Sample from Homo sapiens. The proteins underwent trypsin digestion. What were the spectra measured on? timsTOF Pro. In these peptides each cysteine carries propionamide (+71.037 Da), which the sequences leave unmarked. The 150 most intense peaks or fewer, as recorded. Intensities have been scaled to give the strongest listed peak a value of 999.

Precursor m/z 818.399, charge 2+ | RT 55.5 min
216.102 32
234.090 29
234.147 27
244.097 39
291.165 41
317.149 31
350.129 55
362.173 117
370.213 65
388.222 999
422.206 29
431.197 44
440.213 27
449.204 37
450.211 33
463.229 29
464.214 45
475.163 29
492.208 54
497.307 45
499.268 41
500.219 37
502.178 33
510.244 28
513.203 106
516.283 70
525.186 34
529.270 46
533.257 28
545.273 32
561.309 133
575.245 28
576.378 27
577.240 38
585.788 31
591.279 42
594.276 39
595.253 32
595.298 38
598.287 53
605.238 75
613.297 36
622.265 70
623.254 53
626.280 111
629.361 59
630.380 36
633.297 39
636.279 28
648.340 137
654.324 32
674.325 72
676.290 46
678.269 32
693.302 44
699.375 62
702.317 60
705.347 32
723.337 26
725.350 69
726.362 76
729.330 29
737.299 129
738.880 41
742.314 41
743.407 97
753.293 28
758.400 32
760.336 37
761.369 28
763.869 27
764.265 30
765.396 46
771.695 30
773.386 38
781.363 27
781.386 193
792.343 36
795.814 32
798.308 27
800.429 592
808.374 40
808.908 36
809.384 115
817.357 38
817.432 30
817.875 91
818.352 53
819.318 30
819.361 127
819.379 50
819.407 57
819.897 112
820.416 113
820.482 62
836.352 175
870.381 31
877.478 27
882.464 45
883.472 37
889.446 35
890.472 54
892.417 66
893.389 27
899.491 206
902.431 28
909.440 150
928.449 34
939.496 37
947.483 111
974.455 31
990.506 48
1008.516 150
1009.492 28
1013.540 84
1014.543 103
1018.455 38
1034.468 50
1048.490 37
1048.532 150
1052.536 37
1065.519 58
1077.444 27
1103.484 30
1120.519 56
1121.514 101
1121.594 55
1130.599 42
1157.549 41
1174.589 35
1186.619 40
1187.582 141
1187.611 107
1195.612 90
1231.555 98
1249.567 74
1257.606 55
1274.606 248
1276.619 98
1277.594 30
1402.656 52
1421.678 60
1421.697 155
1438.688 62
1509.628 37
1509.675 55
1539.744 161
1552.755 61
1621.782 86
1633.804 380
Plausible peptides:
- DVFSCNVGNLQPGSK, probability 0.99
PTMs: only the fixed ones
Elemental formula: C69H110N20O24S
Monoisotopic mass: 1634.7723 Da
Matched intensity: 37%
Backbone bonds with an ion: 12 of 14
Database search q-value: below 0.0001
Species: Homo sapiens
Observed mass: 1634.783 Da
Peak annotations: [(234.147, "y2"), (291.165, "y3"), (362.173, "b3"), (370.213, "y4-H2O"), (388.222, "y4"), (431.197, "b4-H2O"), (449.204, "b4"), (516.283, "y5"), (585.788, "y11-NH3++"), (595.253, "a5"), (605.238, "b5-H2O"), (623.254, "b5"), (629.361, "y6"), (737.299, "b6"), (743.407, "y7"), (800.429, "y8"), (809.384, "parent-H2O++"), (836.352, "b7"), (882.464, "y9-NH3"), (883.472, "y9-NH3 13C"), (893.389, "b8"), (899.491, "y9"), (1013.540, "y10"), (1014.543, "y10 13C"), (1103.484, "b10-NH3"), (1120.519, "b10"), (1187.582, "y11"), (1231.555, "b11-NH3"), (1257.606, "y12-NH3"), (1274.606, "y12"), (1402.656, "b13"), (1421.678, "y13")]